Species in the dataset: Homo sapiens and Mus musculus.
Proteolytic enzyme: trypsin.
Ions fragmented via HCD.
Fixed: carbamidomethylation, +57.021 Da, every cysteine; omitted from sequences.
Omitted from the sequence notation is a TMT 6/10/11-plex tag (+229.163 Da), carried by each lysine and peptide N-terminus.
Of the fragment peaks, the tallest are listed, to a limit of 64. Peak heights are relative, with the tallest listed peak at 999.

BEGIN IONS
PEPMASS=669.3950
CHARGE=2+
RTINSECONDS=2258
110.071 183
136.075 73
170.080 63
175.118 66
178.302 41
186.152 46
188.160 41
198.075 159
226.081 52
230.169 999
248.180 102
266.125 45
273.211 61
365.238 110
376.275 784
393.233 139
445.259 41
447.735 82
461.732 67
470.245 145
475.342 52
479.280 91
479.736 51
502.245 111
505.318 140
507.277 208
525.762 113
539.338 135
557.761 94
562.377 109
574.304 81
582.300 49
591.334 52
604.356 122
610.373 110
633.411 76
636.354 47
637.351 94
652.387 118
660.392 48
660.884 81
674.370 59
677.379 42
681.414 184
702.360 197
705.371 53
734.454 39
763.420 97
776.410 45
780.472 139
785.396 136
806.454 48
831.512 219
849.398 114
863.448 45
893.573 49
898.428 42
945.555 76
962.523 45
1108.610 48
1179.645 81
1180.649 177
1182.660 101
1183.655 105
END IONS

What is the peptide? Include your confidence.
YNPTASVK
Conf.: firm

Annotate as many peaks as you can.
[(376.275, "y1"), (475.342, "y2"), (562.377, "y3"), (633.411, "y4"), (734.454, "y5"), (831.512, "y6"), (945.555, "y7"), (393.233, "b1"), (507.277, "b2"), (705.371, "b4"), (776.410, "b5"), (863.448, "b6"), (962.523, "b7"), (365.238, "a1"), (479.280, "a2"), (677.379, "a4"), (660.392, "precursor-H2O²⁺"), (660.884, "precursor-NH3²⁺"), (136.075, "imm Y"), (230.169, "tag ion")]

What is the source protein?
Hexokinase-1 (Hk1, P17710, Mus musculus), residues 111 to 118.